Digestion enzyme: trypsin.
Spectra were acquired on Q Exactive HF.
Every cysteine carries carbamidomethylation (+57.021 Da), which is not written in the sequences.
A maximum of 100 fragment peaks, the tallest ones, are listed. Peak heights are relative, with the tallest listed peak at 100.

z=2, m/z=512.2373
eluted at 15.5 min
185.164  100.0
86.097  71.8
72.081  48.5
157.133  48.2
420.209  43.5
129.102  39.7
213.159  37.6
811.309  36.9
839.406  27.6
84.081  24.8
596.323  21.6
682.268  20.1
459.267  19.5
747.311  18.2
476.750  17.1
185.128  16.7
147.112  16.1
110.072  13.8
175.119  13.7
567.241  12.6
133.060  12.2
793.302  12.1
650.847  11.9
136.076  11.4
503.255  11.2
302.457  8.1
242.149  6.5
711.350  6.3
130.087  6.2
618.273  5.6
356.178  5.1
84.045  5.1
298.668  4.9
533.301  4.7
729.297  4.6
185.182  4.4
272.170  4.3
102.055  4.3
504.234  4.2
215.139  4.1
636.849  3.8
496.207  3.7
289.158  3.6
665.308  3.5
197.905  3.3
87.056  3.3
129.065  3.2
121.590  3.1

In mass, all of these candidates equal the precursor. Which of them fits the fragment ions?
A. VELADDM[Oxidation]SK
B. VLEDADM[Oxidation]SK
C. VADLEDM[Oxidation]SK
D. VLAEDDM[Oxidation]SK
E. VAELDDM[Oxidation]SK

Candidate B: VLEDADM[Oxidation]SK.

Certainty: almost certain, 99%
Identified fragments: 147.112 = y1 +K; 496.207 = y4 +DM[Oxidation]S; 567.241 = y5 +A; 682.268 = y6 +D; 811.309 = y7 +E; 213.159 = b2 +VL; 129.102 = y1-H2O; 130.087 = y1-NH3; 618.273 = y6-CH4SO; 747.311 = y7-CH4SO; 793.302 = y7-H2O; 185.164 = a2; 72.081 = V immonium; 84.045 = E-H2O immonium; 84.081 = K-NH3 immonium; 86.097 = L/I immonium; 102.055 = E immonium